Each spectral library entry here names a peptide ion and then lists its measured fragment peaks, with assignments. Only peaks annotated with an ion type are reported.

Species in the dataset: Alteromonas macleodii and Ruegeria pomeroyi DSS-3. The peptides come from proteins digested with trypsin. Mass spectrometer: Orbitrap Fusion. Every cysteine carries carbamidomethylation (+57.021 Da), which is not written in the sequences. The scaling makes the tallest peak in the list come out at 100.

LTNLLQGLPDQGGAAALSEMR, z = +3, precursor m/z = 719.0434
171.113	20	internal-GL
175.119	44	y1
185.092	19	internal-PD-CO
186.087	17	internal-QG
213.087	90	internal-PD
215.139	23	b2
216.097	16	internal-TN
256.165	34	internal-AAL
299.171	28	internal-LQG
306.159	58	y2
311.171	26	b3-H2O
326.171	26	internal-LPD
329.181	47	b3
341.145	63	internal-PDQ
414.270	20	a4
435.203	20	y3
442.265	38	b4
455.189	14	internal-PDQGG
522.231	71	y4
526.228	15	internal-PDQGGA
555.352	16	b5
635.316	87	y5
651.809	46	y13++
706.354	99	y6
723.406	22	b7-NH3
740.428	21	b7
777.391	100	y7
836.492	16	b8-NH3
848.425	33	y8
853.515	22	b8
857.422	14	y17++
857.926	17	y17++ isotope
905.449	45	y9
962.472	98	y10
1073.498	18	y11-NH3
1090.532	24	y11
1205.562	21	y12
1302.604	31	y13
Confidence in the match: high

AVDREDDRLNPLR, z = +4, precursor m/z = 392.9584
158.092	16	y1-NH3
171.113	13	b2
175.119	100	y1
288.203	11	y2
384.745	36	y6++
385.254	38	y3
401.177	16	internal-DRE
428.565	39	y10+++
442.259	98	y7++
466.908	100	y11+++
499.297	11	y4
499.931	62	y12+++
516.205	37	internal-DRED
564.294	11	y9++
612.386	11	y5
691.344	7	y11-NH3++
Confidence in the match: high

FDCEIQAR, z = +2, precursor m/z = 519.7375
158.092	22	y1-NH3
175.119	83	y1
235.108	30	a2
246.156	21	y2
263.103	19	b2
357.187	10	y3-NH3
374.214	37	y3
405.107	9	internal-DCE
423.133	8	b3
487.299	62	y4
598.331	7	y5-H2O
616.341	49	y5
759.344	7	y6-NH3
776.369	100	y6
891.398	53	y7
Confidence in the match: high

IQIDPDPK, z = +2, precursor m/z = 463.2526
185.092	1	internal-DP-CO
201.123	1	internal-ID-CO
213.087	12	internal-DP
214.155	4	a2
225.123	11	b2-NH3
226.155	13	y2-H2O
227.138	1	y2-NH3
229.118	2	internal-ID
242.150	29	b2
244.165	100	y2
328.113	4	internal-DPD
355.233	2	b3
357.176	3	internal-QID
359.192	2	y3
456.245	34	y4
470.261	2	b4
571.271	4	y5
684.355	9	y6
795.390	3	y7-NH3
812.414	3	y7
Confidence in the match: high

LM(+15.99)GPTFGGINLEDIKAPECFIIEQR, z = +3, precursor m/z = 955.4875
169.097	9	internal-AP
171.112	12	internal-GI
175.119	23	y1
197.128	16	b2-CH4SO
199.107	15	internal-PT
199.181	9	internal-II-CO
227.102	12	internal-PE
227.175	16	internal-II
228.134	12	internal-IN
238.119	9	internal-GPT-H2O
254.150	8	b3-CH4SO
256.129	9	internal-GPT
261.126	29	b2
303.177	21	y2
318.147	13	b3
432.218	11	y3
545.306	12	y4
596.294	13	y9++
805.453	8	y6
965.477	17	y7
1073.050	7	y18++
1073.548	14	y18++ isotope
1094.535	7	y8
1101.555	30	y19++
1175.091	13	y20++
1175.588	22	y20++ isotope
1191.580	100	y9
1262.620	53	y10
1274.147	8	y22++
1302.670	29	y23++
1390.715	29	y11
1503.798	11	y12
1618.837	10	y13
1747.864	9	y14
Confidence in the match: fairly high